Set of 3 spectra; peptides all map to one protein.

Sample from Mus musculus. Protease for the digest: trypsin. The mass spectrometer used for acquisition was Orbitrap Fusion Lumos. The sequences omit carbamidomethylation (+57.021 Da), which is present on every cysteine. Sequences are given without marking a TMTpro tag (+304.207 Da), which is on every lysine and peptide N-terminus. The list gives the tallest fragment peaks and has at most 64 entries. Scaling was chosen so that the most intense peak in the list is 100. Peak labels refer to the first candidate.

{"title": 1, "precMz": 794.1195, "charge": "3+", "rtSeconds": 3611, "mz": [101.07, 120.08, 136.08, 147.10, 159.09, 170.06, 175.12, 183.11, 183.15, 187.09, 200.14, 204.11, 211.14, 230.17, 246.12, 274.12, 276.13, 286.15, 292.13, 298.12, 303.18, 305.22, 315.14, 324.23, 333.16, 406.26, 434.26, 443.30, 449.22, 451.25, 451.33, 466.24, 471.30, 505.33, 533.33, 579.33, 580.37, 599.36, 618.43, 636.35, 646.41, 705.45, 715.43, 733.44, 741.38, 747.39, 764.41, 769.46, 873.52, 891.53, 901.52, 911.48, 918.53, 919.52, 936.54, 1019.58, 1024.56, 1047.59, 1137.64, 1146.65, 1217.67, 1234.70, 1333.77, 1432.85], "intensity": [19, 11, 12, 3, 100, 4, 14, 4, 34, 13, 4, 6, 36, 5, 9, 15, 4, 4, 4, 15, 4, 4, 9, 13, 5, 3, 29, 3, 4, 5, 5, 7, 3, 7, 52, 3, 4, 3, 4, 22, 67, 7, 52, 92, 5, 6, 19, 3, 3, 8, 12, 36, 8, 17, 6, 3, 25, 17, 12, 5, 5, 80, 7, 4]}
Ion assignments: y1 +R 175.12, y2 +Q 303.18, y3 +Y 466.24, y4 +L 579.33, y5 +G 636.35, y6 +Q 764.41, y7 +F 911.48, y8 +L 1024.56, y9 +L 1137.64, y10 +P 1234.70, y11 +V 1333.77, b1 +E 434.26, b2 +V 533.33, b3 +L 646.41, b4 +S 733.44, b5 +W 919.52, b6 +Q 1047.59, b7 +V 1146.65, y2-NH3 286.15, y3-NH3 449.22, y6-NH3 747.39, y10-NH3 1217.67, b4-H2O 715.43, b5-H2O 901.52, a1 406.26, a2 505.33, a4 705.45, a5 891.53, a6 1019.58, internal-PL-CO 183.15, internal-PL 211.14, internal-SW-CO 246.12, internal-SW 274.12, internal-FQ 276.13, internal-YQ 292.13, internal-WQ 315.14, internal-PLL 324.23, internal-FQG 333.16, internal-PLLF 471.30, internal-PLLFQ 599.36, imm. Q 101.07, imm. F 120.08, imm. Y 136.08, imm. W 159.09, whole tag 305.22
Top candidate: EVLSWQVPLLFQGLYQR, probability 99%

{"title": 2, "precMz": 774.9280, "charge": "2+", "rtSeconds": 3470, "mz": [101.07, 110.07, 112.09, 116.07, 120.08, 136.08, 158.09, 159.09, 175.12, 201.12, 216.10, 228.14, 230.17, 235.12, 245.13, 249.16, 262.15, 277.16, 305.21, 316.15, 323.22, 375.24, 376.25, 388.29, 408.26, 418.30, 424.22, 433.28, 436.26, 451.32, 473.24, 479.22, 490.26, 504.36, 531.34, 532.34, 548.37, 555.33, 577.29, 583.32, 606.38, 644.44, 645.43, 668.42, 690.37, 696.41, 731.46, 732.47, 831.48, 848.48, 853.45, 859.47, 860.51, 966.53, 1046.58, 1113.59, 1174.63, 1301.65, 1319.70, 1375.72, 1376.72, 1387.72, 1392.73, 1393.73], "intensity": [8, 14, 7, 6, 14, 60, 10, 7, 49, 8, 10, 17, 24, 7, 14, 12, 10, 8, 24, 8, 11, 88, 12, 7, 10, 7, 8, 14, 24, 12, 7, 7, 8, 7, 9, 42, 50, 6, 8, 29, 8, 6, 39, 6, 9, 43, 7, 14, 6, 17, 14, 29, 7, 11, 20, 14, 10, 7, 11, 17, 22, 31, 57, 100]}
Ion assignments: y1 +R 175.12, y2 +S 262.15, y3 +L 375.24, y4 +D 490.26, y5 +S 577.29, y6 +L 690.37, y7 +Y 853.45, y8 +L 966.53, y9 +F 1113.59, b1 +M 436.26, b2 +F 583.32, b3 +L 696.41, b4 +Y 859.47, b7 +LSD 1174.63, y1-NH3 158.09, y2-NH3 245.13, y4-NH3 473.24, a1 408.26, a2 555.33, a3 668.42, a4 831.48, internal-LS 201.12, internal-LY-CO 249.16, internal-LY 277.16, internal-LSD 316.15, internal-FLY 424.22, internal-YLSD 479.22, imm. R-NH3 112.09, imm. F 120.08, imm. Y 136.08, whole tag 305.21
Top candidate: MFLYLSDLSR, probability 99%

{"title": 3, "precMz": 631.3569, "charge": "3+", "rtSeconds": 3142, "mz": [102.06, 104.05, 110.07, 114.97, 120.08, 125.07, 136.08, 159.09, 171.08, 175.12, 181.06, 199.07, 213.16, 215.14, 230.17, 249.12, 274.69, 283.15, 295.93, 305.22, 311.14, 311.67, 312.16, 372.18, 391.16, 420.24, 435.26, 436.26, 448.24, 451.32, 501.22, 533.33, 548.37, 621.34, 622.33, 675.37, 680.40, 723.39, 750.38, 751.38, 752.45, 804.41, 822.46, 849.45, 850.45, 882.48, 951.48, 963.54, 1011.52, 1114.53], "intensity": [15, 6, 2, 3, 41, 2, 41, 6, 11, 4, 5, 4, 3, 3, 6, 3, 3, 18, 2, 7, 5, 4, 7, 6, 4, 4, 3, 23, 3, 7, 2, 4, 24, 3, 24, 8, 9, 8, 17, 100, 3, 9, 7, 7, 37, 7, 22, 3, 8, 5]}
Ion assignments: y1 +K 451.32, y2 +P 548.37, y2^2+ 274.69, b1 +D 420.24, b2 +I 533.33, b3 +F 680.40, b5 +AM 882.48, b6 +E 1011.52, imm. E 102.06, imm. M 104.05, imm. F 120.08, imm. Y 136.08, whole tag 305.22
Top candidate: DIFAMEYGIPK, probability 99%

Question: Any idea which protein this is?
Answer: SID1 transmembrane family member 1 (Sidt1, Q6AXF6).

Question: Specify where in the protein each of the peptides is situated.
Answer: EVLSWQVPLLFQGLYQR (102-118), MFLYLSDLSR (422-431), DIFAMEYGIPK (530-540).

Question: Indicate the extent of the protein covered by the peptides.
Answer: Together they cover 38 out of 827 residues (5%).